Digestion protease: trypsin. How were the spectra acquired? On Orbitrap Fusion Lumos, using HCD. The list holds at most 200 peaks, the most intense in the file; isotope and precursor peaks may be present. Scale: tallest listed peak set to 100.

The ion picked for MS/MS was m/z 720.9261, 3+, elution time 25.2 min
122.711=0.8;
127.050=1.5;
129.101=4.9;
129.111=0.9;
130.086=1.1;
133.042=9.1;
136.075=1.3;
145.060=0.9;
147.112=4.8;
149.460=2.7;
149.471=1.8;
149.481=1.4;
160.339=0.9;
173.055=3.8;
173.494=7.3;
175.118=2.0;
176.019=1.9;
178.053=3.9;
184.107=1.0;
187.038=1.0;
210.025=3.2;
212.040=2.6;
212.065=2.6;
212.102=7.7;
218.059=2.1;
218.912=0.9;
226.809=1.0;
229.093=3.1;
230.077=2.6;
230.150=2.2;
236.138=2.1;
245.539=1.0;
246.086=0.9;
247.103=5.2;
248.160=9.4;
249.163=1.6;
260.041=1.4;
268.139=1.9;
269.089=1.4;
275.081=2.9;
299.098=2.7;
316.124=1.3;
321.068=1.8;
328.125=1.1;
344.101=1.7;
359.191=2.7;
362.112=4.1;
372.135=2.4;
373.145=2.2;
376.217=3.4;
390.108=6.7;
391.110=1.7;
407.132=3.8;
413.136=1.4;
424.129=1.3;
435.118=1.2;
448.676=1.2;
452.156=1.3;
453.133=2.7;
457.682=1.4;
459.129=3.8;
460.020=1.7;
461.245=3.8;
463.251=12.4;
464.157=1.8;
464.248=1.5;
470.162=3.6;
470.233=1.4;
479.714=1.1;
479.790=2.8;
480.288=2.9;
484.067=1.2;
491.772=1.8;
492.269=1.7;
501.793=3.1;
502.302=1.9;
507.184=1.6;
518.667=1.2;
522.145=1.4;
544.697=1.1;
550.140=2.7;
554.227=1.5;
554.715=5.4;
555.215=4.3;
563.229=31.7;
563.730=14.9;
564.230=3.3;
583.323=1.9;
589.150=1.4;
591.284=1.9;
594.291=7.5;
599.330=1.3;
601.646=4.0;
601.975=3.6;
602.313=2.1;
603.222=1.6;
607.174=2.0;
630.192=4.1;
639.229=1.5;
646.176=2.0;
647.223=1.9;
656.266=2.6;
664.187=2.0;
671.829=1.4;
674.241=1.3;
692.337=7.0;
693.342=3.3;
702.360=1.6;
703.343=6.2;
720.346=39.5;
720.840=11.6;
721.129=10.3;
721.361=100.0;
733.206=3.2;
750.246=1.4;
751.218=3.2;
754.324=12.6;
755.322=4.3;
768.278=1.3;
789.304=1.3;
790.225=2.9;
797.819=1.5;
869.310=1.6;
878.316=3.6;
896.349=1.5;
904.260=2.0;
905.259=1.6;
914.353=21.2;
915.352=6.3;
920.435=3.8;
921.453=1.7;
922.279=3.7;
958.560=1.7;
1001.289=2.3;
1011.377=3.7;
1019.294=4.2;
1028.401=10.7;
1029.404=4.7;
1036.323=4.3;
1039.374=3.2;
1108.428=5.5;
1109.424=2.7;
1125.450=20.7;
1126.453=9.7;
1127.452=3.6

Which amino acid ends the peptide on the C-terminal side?
Lysine (K).

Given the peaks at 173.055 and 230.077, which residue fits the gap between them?
Gap: 57.022 | Match: glycine (G) | Residue mass: 57.021

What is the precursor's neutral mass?
Neutral mass = 3 × (m/z − 1.00728) = 2159.756 Da.

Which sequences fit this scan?
DGGC[+57.0215]C[+57.0215]GGSGNNPNC[+57.0215]C[+57.0215]MSQTK
Probability: 0.99

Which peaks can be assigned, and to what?
* 129.10 = y1-H2O
* 130.09 = y1-NH3
* 133.04 = Imm-C(cam)
* 145.06 = a2
* 147.11 = y1
* 173.06 = b2
* 184.11 = int. NP-CO
* 212.07 = b3-H2O
* 212.10 = int. NP
* 218.06 = int. GC[+57.0215]
* 229.09 = int. NN
* 230.08 = b3
* 230.15 = y2-H2O
* 248.16 = y2
* 249.16 = y2 isotope
* 275.08 = int. NC[+57.0215]
* 316.12 = int. GSGN
* 321.07 = int. C[+57.0215]C[+57.0215]
* 359.19 = y3-NH3
* 362.11 = a4
* 372.14 = int. PNC[+57.0215]
* 373.15 = int. SGNN
* 376.22 = y3
* 390.11 = b4
* 391.11 = b4 isotope
* 448.68 = y7-H2O++
* 457.68 = y7++
* 463.25 = y4
* 522.15 = a5
* 550.14 = b5
* 554.23 = y9-H2O++
* 554.72 = y9-NH3++
* 555.22 = y9-NH3++ isotope
* 563.23 = y9++
* 563.73 = y9++ isotope
* 564.23 = y9++ 2nd isotope
* 589.15 = b6-H2O
* 594.29 = y5
* 646.18 = b7-H2O
* 664.19 = b7
* 733.21 = b8-H2O
* 751.22 = b8
* 754.32 = y6
* 755.32 = y6 isotope
* 790.23 = b9-H2O
* 896.35 = y7-H2O
* 904.26 = b10-H2O
* 905.26 = b10-H2O isotope
* 914.35 = y7
* 915.35 = y7 isotope
* 922.28 = b10
* 1011.38 = y8-NH3
* 1019.29 = b11-NH3
* 1028.40 = y8
* 1029.40 = y8 isotope
* 1036.32 = b11
* 1108.43 = y9-NH3
* 1109.42 = y9-NH3 isotope
* 1125.45 = y9
* 1126.45 = y9 isotope
* 1127.45 = y9 2nd isotope

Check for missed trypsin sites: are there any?
None present.

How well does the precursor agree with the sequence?
Using the theoretical m/z of 720.9255, one obtains an error of +0.8 ppm.